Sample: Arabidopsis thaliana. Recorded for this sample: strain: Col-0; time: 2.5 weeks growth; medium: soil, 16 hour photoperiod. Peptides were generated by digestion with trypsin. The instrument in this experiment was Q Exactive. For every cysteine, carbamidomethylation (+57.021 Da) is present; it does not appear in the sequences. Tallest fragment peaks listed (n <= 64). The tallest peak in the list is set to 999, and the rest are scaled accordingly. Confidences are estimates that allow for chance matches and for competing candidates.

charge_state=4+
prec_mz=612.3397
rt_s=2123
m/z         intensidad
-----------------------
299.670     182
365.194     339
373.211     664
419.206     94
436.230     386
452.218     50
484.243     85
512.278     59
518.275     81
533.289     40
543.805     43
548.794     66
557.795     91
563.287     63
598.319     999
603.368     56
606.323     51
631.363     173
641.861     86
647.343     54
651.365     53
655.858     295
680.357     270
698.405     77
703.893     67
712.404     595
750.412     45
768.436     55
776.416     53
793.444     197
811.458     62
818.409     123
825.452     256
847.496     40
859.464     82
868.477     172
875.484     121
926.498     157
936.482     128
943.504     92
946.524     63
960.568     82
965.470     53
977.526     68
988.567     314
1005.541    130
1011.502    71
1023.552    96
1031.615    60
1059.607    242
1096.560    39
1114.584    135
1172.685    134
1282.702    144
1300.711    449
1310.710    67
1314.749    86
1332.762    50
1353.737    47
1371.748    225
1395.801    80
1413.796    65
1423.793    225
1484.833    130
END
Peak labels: 598.319 y5 | 373.211 y3 | 712.404 b13^2+ | 436.230 b4 | 365.194 b3 | 655.858 b12^2+ | 680.357 b6 | 825.452 y8 | 1423.793 b13 | 793.444 b7 | 299.670 y5^2+ | 631.363 internal-PSHPVI | 868.477 b17^2+ | 926.498 y9 | 1114.584 b10 | 1005.541 y10-H2O | 875.484 y17-NH3^2+ | 1023.552 y10 | 419.206 b4-NH3 | 557.795 b10^2+ | 1314.749 y13-H2O | 484.243 y4-NH3 | 859.464 b17-H2O^2+ | 518.275 internal-PSHPV | 1395.801 a13 | 977.526 b9 | 1310.710 b12 | 703.893 b13-NH3^2+ | 548.794 b10-H2O^2+ | 811.458 b15^2+ | 512.278 y10^2+ | 768.436 y7 | 647.343 b12-NH3^2+ | 776.416 b7-NH3 | 606.323 b11^2+ | 1332.762 y13 | 452.218 internal-PQPE | 750.412 y7-H2O | 533.289 b5 | 1096.560 b10-H2O
Top hit: NHLAPFLPSHPVIPTGGIPQPEK
Confidence: confident, 99%
PTMs: none | Intensity explained: 71% | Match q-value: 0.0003 | Precursor neutral mass: 2445.330 Da